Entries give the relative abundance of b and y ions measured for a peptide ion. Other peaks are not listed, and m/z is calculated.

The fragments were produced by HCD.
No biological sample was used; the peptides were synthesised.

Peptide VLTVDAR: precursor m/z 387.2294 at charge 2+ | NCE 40
175.119 , 243 "y1"
213.160 , 63 "b2"
246.156 , 1000 "y2"
361.183 , 90 "y3"
460.251 , 50 "y4"
561.299 , 231 "y5"
674.383 , 62 "y6"

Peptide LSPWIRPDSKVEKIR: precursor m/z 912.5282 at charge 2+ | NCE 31
175.119 , 680 "y1"
288.203 , 83 "y2"
416.298 , 338 "y3"
484.255 , 82 "b4"
753.441 , 138 "b6"
768.930 , 84 "b13++"
812.470 , 310 "y13++"
825.472 , 187 "b14++"
855.986 , 114 "y14++"
859.536 , 1000 "y7"
965.520 , 760 "b8"
1071.616 , 585 "y9"
1408.758 , 143 "b12"
1649.937 , 82 "b14"

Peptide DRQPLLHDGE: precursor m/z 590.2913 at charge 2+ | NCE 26
148.060 , 63 "y1"
205.082 , 20 "y2"
272.135 , 61 "b2"
305.669 , 12 "b5++"
320.109 , 64 "y3"
400.194 , 107 "b3"
430.741 , 621 "b7++"
457.168 , 502 "y4"
488.254 , 1000 "b8++"
497.247 , 18 "b4"
516.765 , 371 "b9++"
532.778 , 545 "y9++"
570.252 , 188 "y5"
610.331 , 272 "b5"
683.336 , 17 "y6"
723.415 , 741 "b6"
780.389 , 114 "y7"
860.474 , 133 "b7"
908.447 , 18 "y8"

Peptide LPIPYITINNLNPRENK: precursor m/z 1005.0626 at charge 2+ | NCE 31
211.144 , 471 "b2"
261.156 , 31 "y2"
324.228 , 149 "b3"
390.198 , 13 "y3"
421.281 , 20 "b4"
584.344 , 66 "b5"
643.352 , 236 "y5"
697.428 , 53 "b6"
713.394 , 77 "y12++"
757.395 , 117 "y6"
843.452 , 1000 "y14++"
899.994 , 102 "y15++"
948.521 , 93 "y16++"
984.522 , 66 "y8"
1098.565 , 257 "y9"
1211.649 , 111 "y10"
1312.697 , 306 "y11"
1425.781 , 68 "y12"
1588.844 , 27 "y13"
1685.897 , 135 "y14"

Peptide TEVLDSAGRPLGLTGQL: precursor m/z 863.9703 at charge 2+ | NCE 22
231.098 , 346 "b2"
260.160 , 132 "y2"
317.182 , 180 "y3"
330.166 , 507 "b3"
418.230 , 357 "y4"
443.250 , 146 "b4"
531.314 , 72 "y5"
558.277 , 195 "b5"
585.336 , 9 "y12++"
588.335 , 271 "y6"
598.817 , 16 "b12++"
642.849 , 8 "y13++"
645.309 , 80 "b6"
655.359 , 69 "b13++"
699.391 , 123 "y14++"
701.419 , 14 "y7"
705.883 , 147 "b14++"
716.346 , 126 "b7"
734.394 , 45 "b15++"
748.925 , 150 "y15++"
773.368 , 49 "b8"
798.472 , 1000 "y8"
929.469 , 988 "b9"
954.573 , 90 "y9"
1011.595 , 483 "y10"
1026.521 , 11 "b10"
1082.632 , 192 "y11"
1139.605 , 463 "b11"
1169.664 , 282 "y12"
1196.627 , 102 "b12"
1284.691 , 386 "y13"
1309.711 , 500 "b13"
1397.775 , 224 "y14"
1410.759 , 323 "b14"
1467.780 , 146 "b15"
1496.843 , 62 "y15"

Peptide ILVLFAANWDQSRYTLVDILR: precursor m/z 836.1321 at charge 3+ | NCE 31
175.119 , 176 "y1"
227.175 , 1000 "b2"
326.244 , 340 "b3"
401.287 , 137 "y3"
682.388 , 126 "y11++"
739.902 , 107 "y12++"
889.963 , 257 "y14++"
889.965 , 257 "b15++"
925.481 , 349 "y15++"
961.000 , 633 "y16++"
1034.534 , 961 "y17++"
1091.076 , 473 "y18++"
1140.610 , 305 "y19++"

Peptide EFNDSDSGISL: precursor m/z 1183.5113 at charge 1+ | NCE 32
219.134 , 484 "y2"
277.118 , 832 "b2"
506.188 , 983 "b4"
593.220 , 560 "b5"
708.247 , 496 "b6"
795.279 , 592 "b7"
852.301 , 1000 "b8"

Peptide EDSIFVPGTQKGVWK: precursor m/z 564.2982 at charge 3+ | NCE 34
147.113 , 70 "y1"
245.077 , 72 "b2"
332.109 , 51 "b3"
333.192 , 71 "y2"
423.745 , 16 "y7++"
452.256 , 43 "y8++"
489.282 , 59 "y4"
500.782 , 1000 "y9++"
550.317 , 97 "y10++"
617.377 , 47 "y5"
623.851 , 19 "y11++"
723.909 , 3 "y13++"
745.436 , 21 "y6"
846.483 , 35 "y7"
903.505 , 95 "y8"
1000.557 , 386 "y9"
1099.626 , 13 "y10"

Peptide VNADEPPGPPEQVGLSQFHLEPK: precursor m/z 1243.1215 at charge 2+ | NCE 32
147.113 , 21 "y1"
214.119 , 91 "b2"
244.166 , 159 "y2"
285.156 , 31 "b3"
373.208 , 60 "y3"
400.183 , 59 "b4"
486.292 , 57 "y4"
529.225 , 36 "b5"
623.351 , 64 "y5"
626.278 , 36 "b6"
723.331 , 18 "b7"
770.420 , 35 "y6"
780.352 , 61 "b8"
853.449 , 136 "y15++"
881.960 , 63 "y16++"
898.478 , 19 "y7"
930.486 , 68 "y17++"
979.013 , 1000 "y18++"
985.510 , 67 "y8"
1098.594 , 13 "y9"
1155.616 , 111 "y10"
1254.684 , 40 "y11"
1382.743 , 19 "y12"
1608.838 , 64 "y14"
1705.891 , 99 "y15"
1762.912 , 35 "y16"
1859.965 , 73 "y17"
1957.018 , 35 "y18"

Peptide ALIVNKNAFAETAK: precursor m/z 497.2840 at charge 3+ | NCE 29
147.113 , 143 "y1"
185.128 , 454 "b2"
218.150 , 36 "y2"
298.213 , 101 "b3"
319.198 , 87 "y3"
333.676 , 30 "y6++"
412.753 , 13 "b8++"
448.240 , 74 "y4"
486.287 , 67 "b9++"
490.264 , 91 "y9++"
519.277 , 234 "y5"
547.285 , 390 "y10++"
596.820 , 593 "y11++"
653.362 , 1000 "y12++"
666.346 , 179 "y6"
709.904 , 51 "y13++"
737.383 , 102 "y7"
753.462 , 29 "b7"
824.499 , 30 "b8"
851.426 , 186 "y8"
979.521 , 41 "y9"
1093.564 , 46 "y10"